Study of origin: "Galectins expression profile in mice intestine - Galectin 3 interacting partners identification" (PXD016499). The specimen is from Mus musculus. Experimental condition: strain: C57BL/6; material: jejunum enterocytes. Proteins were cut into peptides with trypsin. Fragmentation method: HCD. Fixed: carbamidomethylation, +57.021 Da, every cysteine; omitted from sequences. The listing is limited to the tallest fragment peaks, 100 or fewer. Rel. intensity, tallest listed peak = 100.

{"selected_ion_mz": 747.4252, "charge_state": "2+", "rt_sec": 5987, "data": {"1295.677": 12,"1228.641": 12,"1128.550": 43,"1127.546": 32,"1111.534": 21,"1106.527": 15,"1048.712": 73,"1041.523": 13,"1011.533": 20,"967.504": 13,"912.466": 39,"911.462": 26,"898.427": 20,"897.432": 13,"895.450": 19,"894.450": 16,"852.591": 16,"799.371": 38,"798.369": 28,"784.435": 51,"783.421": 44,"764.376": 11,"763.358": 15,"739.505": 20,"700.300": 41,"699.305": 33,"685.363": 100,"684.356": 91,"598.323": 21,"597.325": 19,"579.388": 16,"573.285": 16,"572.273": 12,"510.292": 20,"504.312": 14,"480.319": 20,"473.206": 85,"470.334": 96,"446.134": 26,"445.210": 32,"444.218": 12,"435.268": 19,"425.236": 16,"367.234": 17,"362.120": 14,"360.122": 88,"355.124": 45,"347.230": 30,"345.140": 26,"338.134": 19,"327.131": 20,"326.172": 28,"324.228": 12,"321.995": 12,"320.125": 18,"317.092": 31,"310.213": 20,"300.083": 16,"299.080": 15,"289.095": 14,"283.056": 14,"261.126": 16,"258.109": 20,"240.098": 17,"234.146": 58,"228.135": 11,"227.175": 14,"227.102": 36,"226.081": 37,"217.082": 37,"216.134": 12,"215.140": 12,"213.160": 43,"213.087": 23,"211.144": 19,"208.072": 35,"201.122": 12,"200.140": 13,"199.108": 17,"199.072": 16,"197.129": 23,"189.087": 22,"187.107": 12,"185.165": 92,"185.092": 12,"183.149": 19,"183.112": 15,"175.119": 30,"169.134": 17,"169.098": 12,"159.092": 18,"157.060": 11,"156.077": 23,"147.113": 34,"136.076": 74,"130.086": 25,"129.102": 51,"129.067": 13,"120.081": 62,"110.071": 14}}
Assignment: (+42.01)-NCEPVIGLVPILK (confidence 40%); or something unlisted (confidence 60%)
Observed mass: 1492.836 Da
Peak annotations:
| m/z | ion |
|---|---|
| 147.113 | y1 |
| 470.334 | y4 |
| 739.505 | y7 |
| 852.591 | y8 |
| 1048.712 | y10 |
| 157.060 | b1 |
| 317.092 | b2 |
| 446.134 | b3 |
| 129.102 | y1-H2O |
| 130.086 | y1-NH3 |
| 299.080 | b2-H2O |
| 129.067 | a1 |
| 289.095 | a2 |